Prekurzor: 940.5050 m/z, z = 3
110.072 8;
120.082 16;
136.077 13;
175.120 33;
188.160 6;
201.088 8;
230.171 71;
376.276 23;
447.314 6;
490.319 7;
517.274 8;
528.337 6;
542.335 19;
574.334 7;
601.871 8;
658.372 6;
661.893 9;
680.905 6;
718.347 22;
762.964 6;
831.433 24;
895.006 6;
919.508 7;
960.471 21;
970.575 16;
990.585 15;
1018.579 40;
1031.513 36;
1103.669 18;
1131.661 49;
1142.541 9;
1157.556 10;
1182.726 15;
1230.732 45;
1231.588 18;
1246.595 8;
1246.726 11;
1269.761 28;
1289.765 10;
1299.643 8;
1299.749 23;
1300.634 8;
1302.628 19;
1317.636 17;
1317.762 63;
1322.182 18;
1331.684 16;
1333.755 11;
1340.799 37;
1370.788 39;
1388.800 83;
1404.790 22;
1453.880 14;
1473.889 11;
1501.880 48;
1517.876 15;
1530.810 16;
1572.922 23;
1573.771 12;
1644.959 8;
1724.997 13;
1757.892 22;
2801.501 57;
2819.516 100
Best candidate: (+229.16)-M(+15.99)NK(+229.16)GELVSAIAAEAELSNAAAER [confident, 99%]
Modified residues: a TMT 6/10/11-plex tag on the N-terminus, oxidation on M1 and a TMT 6/10/11-plex tag on K3 | Species: Cupriavidus necator
Labelled peaks:
175.120  y1+
230.171  intact tag
517.274  y5+
574.334  b6++
658.372  b8-H2O++
718.347  y7+
831.433  y8+
895.006  b13++
960.471  y9+
970.575  b5-CH4SO+
1031.513  y10+
1142.541  y11-H2O+
1182.726  b7-CH4SO+
1231.588  y12+
1246.726  b7+
1269.761  b8-CH4SO+
1302.628  y13+
1333.755  b8+
1340.799  b9-CH4SO+
1404.790  b9+
1453.880  b10-CH4SO+
1517.876  b10+
1573.771  y16+
1724.997  b13-CH4SO+
2819.516  precursor+

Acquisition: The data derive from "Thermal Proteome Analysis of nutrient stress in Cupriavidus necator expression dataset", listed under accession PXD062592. The sample under study is from Cupriavidus necator H16. The sample: strain: H16; material: cells. Proteolysis was carried out with trypsin. The instrument was Q Exactive. Fragment peaks have been charge-reduced to 1+ wherever their charge could be determined.